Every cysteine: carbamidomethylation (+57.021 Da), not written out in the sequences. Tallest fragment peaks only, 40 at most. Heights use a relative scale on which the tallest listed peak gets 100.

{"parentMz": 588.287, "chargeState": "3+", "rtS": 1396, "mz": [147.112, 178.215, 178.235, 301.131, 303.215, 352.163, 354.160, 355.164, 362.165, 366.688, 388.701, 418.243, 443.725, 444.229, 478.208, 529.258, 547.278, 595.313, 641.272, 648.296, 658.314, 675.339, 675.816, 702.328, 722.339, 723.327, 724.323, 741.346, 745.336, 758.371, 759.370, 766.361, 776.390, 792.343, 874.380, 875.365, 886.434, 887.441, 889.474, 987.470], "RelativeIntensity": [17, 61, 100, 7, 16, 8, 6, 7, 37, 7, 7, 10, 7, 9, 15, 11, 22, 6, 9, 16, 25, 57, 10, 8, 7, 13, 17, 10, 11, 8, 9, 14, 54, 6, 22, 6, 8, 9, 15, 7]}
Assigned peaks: 147.112 [y1], 303.215 [y2], 418.243 [y3], 547.278 [y4], 675.339 [y5], 776.390 [y6], 388.701 [y6^2], 889.474 [y7], 529.258 [b5], 658.314 [b6], 745.336 [b7], 874.380 [b8], 987.470 [b9], 758.371 [y6-18], 759.370 [y6-17], 641.272 [b6-17]
Potential peptides: {"GDIKDESELTQEDRK": "99%"}
Modifications: none
Share of listed intensity explained: 43%

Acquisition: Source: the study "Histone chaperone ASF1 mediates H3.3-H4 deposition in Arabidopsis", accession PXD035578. Sampled organism(s): Arabidopsis thaliana. The sample: strain: Col-0; method: IP-MS, 140 min gradient, Orbitrap. The digest was prepared with trypsin. Fragmented using HCD.